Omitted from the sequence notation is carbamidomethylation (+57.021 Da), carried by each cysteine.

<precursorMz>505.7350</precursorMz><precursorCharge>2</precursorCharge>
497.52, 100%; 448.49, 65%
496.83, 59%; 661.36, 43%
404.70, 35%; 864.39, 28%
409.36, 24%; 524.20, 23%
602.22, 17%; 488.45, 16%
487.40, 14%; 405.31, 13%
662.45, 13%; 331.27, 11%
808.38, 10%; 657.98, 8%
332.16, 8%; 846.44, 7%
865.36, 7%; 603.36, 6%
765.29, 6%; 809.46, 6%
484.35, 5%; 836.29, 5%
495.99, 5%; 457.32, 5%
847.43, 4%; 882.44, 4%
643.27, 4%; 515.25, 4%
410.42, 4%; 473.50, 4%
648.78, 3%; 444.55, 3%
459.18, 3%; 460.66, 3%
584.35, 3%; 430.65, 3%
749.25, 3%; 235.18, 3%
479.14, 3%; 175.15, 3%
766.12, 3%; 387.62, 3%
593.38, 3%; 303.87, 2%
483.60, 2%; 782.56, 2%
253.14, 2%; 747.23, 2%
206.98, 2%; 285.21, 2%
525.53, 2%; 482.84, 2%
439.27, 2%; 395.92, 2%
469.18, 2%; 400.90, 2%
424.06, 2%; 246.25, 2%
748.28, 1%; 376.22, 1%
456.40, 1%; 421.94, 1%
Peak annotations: 246.25 = y2; 409.36 = y3; 524.20 = y4; 661.36 = y5; 331.27 = y5 2+; 808.38 = y6; 404.70 = y6 2+; 448.49 = y7 2+; 487.40 = b4; 602.22 = b5; 765.29 = b6; 864.39 = b7; 643.27 = y5-H2O; 469.18 = b4-H2O; 747.23 = b6-H2O; 846.44 = b7-H2O; 175.15 = a2; 459.18 = a4; 496.83 = precursor-H2O 2+; 410.42 = y3 isotope; 603.36 = b5 isotope; 662.45 = y5 isotope; 766.12 = b6 isotope; 809.46 = y6 isotope; 847.43 = b7-H2O isotope; 865.36 = b7 isotope
Peptide call: DSFHDYVK
Probability correct: 0.99
Modified residues: none
Elemental formula: C46H63N11O15
Calculated mass: 1009.4505 Da
Bonds covered: 7 of 7
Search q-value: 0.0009
Species: Serendipita vermifera
Precursor neutral mass: 1009.455 Da
Residues whose order the peaks leave open: none

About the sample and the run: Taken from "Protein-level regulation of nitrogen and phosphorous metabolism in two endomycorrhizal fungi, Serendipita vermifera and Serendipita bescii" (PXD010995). Species of origin: Serendipita vermifera MAFF 305830. Digestion of the proteins employed trypsin. MS2 resolution: low (0.5 m/z tolerance).